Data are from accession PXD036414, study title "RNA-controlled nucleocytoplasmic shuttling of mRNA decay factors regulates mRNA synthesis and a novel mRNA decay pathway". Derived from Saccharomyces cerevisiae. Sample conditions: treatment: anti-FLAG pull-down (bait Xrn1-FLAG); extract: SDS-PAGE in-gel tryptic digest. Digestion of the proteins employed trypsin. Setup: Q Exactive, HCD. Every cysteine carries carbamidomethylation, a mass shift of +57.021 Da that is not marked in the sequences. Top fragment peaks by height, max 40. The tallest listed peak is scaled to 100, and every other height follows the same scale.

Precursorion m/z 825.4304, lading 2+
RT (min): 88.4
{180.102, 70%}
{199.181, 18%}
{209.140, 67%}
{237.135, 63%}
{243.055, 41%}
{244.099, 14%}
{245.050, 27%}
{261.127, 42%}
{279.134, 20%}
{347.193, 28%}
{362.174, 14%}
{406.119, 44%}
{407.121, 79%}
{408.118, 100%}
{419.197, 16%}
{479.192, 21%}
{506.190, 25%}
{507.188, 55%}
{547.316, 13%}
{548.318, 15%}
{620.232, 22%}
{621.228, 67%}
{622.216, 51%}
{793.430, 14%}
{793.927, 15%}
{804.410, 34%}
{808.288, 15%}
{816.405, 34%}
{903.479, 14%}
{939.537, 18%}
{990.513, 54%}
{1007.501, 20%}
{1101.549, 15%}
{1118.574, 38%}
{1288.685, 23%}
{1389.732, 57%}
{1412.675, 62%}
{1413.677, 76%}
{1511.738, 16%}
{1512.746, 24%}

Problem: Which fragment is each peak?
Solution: {"347.193": "y3", "547.316": "y5", "804.410": "y7", "903.479": "y8", "990.513": "y9", "1118.574": "y10", "1288.685": "y12", "1389.732": "y13", "261.127": "b2", "362.174": "b3", "419.197": "b4", "1101.549": "y10-NH3", "793.430": "precursor-CH4SO++", "793.927": "precursor-CH4SO++ 13C"}

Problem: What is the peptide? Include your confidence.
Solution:
#1 LM[+15.9949]TGLQSVEQSIAEK (90%)

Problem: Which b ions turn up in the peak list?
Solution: b2, b3 and b4.